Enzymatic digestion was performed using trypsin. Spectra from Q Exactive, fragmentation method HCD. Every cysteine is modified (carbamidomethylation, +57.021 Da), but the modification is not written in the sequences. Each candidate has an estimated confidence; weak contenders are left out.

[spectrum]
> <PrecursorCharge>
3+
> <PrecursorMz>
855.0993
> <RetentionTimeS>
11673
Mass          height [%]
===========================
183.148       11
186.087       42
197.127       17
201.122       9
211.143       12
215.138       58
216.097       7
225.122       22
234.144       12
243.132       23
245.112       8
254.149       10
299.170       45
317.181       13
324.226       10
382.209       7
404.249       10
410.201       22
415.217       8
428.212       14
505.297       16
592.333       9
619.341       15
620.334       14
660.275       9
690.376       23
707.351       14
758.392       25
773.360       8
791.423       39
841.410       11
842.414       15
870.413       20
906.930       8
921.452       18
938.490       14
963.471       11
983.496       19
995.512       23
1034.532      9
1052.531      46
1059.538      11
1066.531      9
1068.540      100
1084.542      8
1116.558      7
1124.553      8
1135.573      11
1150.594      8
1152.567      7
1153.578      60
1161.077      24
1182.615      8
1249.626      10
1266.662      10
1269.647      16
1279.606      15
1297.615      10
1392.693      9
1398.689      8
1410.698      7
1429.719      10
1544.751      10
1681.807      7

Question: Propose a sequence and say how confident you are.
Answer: ELGQPIIMHDYITGGFTANTGLSK
Assignment confidence: 99%

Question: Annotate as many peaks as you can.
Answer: 234.144 y2 | 404.249 y4 | 505.297 y5 | 619.341 y6 | 690.376 y7 | 791.423 y8 | 938.490 y9 | 995.512 y10 | 1052.531 y11 | 1153.578 y12 | 1266.662 y13 | 1429.719 y14 | 1544.751 y15 | 1681.807 y16 | 841.410 y16 2+ | 906.930 y17 2+ | 963.471 y18 2+ | 1068.540 y20 2+ | 1161.077 y22 2+ | 243.132 b2 | 428.212 b4 | 1297.615 b11 | 1410.698 b12 | 1135.573 y12-H2O | 1249.626 y13-NH3 | 1059.538 y20-H2O 2+ | 1152.567 y22-NH3 2+ | 225.122 b2-H2O | 410.201 b4-H2O | 620.334 b6-H2O | 1279.606 b11-H2O | 1392.693 b12-H2O | 215.138 a2 | 183.148 int. PI-CO | 186.087 int. GQ | 201.122 int. LS | 211.143 int. PI | 216.097 int. NT | 299.170 int. LGQ | 324.226 int. PII | 707.351 int. PIIMHD

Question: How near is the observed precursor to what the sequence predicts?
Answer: From the calculated m/z, 855.1002, an error of -1.1 ppm follows.

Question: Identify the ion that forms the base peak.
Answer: The signal at m/z 1068.540 corresponds to y20 2+, namely the last 20 residues (PIIMHDYITGGFTANTGLSK), charge 2+.

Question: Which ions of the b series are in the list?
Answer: b2, b4, b11 and b12.